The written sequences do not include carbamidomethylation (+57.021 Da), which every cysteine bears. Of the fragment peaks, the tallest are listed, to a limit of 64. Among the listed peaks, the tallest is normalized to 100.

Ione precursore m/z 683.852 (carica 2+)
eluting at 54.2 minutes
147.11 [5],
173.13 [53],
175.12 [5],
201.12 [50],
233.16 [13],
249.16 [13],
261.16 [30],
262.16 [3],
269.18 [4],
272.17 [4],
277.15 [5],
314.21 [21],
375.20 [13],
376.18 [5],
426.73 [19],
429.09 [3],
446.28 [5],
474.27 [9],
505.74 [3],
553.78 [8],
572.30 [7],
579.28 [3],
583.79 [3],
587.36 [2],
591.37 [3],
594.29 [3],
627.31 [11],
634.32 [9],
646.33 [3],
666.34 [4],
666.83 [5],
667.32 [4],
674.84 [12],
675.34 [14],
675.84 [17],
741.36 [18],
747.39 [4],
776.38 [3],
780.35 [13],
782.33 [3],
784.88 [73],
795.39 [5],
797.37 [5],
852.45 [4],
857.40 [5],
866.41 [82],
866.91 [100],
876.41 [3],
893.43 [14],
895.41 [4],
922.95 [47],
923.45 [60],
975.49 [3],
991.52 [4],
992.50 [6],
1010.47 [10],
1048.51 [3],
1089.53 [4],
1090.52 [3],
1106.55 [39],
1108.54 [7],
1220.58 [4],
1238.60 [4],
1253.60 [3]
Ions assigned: b10+ at 1106.55 | b2+ at 261.16 | precursor-NH3++ iso1 at 675.84 | y8+ at 893.43 | precursor-NH3++ at 675.34 | a2+ at 233.16 | b3+ at 375.20 | y7+ at 780.35 | precursor-H2O++ at 674.84 | y11++ at 627.31 | b4+ at 474.27 | y10++ at 553.78 | y5+ at 572.30 | y9+ at 992.50 | a4+ at 446.28 | y1+ at 147.11 | y3+ at 376.18 | b7+ at 795.39 | b10-NH3+ at 1089.53 | b11+ at 1220.58 | b9+ at 991.52 | y9-NH3+ at 975.49 | y8-NH3+ at 876.41 | y11+ at 1253.60 | b5+ at 587.36
Sequences that fit:
* IFNVLGEPVDNK and a sodium ion in place of a proton (+21.982 Da), position not fixed by the fragments, probable
Protein's organism: Synechocystis sp. | Neutral mass: 1365.689 Da

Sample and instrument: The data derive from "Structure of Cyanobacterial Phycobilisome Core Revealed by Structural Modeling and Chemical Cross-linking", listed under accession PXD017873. Sample species: Synechocystis sp. PCC 6803 substr. GT-S. The enzyme used for digestion was trypsin. The instrument used was Q Exactive HF.